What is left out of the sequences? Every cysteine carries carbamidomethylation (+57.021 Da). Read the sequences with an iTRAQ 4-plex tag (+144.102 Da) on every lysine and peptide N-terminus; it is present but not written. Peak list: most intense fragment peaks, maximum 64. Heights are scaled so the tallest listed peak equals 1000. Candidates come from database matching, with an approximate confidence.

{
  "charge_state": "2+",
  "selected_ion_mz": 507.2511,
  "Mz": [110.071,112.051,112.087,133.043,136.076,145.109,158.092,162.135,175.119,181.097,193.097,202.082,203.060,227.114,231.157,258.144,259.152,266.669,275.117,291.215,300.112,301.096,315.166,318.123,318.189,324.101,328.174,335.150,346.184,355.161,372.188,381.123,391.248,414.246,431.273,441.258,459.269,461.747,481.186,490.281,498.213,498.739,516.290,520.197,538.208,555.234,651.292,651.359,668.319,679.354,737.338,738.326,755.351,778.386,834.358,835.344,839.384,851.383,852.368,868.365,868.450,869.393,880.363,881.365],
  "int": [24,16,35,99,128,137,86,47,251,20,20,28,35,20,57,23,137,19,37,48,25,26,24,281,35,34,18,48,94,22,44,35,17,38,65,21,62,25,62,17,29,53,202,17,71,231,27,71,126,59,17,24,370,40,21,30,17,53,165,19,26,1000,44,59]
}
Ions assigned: Imm-R-NH3 112.087 | Imm-C(cam) 133.043 | Imm-Y 136.076 | whole tag 145.109 | y1-NH3 158.092 | y1 175.119 | a1 231.157 | internal SLG 258.144 | b1 259.152 | y2-NH3 318.123 | a2 318.189 | internal YC 324.101 | b2-H2O 328.174 | y2 335.150 | b2 346.184 | internal GYC 381.123 | a3 431.273 | b3-H2O 441.258 | b3 459.269 | y3-NH3 481.186 | y3 498.213 | precursor-NH3^2+ 498.739 | b4 516.290 | y4-NH3 538.208 | y4 555.234 | y5-NH3 651.292 | a5 651.359 | y5 668.319 | b5 679.354 | y6-H2O 737.338 | y6-NH3 738.326 | y6 755.351 | b6 839.384
Best candidate: NSLGYCR - very strong, 99%
Modified residues: only the fixed ones; Elemental formula: C39[13C]3H68N13[15N]O13S; Calculated mass: 1012.4882 Da; Precursor error: -0.5 ppm; Cleavages seen: 6 of 6; Protein match: Beta-defensin (Defb26, Q30KN7); Location: 32-38; Order taken from the database: none

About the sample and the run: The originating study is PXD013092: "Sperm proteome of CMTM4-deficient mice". The sample was obtained from Mus musculus. The sample: material: sperm; itraq mix: Cmtm4 knockout and wild type. The digest was prepared with trypsin. The instrument used was Q Exactive.